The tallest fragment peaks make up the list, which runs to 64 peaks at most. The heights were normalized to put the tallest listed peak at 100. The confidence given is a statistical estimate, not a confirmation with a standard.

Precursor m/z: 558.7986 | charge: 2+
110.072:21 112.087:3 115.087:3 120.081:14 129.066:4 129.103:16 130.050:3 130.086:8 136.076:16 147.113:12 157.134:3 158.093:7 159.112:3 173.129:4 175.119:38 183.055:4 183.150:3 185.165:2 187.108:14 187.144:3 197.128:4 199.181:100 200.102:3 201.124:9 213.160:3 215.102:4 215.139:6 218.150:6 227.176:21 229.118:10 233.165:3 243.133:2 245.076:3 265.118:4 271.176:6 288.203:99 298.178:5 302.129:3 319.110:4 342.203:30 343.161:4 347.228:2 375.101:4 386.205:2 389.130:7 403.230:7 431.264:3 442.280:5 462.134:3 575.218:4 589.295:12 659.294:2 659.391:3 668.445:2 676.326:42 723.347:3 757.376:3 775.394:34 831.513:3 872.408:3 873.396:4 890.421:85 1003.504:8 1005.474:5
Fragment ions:
y1	175.119
y2	288.203
y3	403.230
y5	589.295
y6	676.326
y7	775.394
y8	890.421
y9	1003.504
b2	227.176
b3	342.203
y1-NH3	158.093
y2-NH3	271.176
y3-NH3	386.205
y6-NH3	659.294
y8-H2O	872.408
y8-NH3	873.396
a2	199.181
int VS-CO	159.112
int VS	187.108
int ID-CO	201.124
int DV	215.102
int ID	229.118
int ED	245.076
int SGED	389.130
R-NH3 immonium	112.087
Ranked matches:
#1 LIDVSGEDLR, probability 99%
Elemental formula: C47H81N13O18
Monoisotopic mass: 1115.5823 Da
Error: +0.4 ppm
From protein: SFRICE_004378 (LOC118263119, A0A2H1WPJ0)
Organism: Spodoptera frugiperda
Neutral mass: 1115.583 Da
Residues the ladder does not order: G6-E7

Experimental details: The study's record names Spodoptera frugiperda and Trichoplusia ni. Peptides were generated by digestion with trypsin. Fragment m/z values are singly charged equivalents where a charge could be assigned, and as recorded otherwise.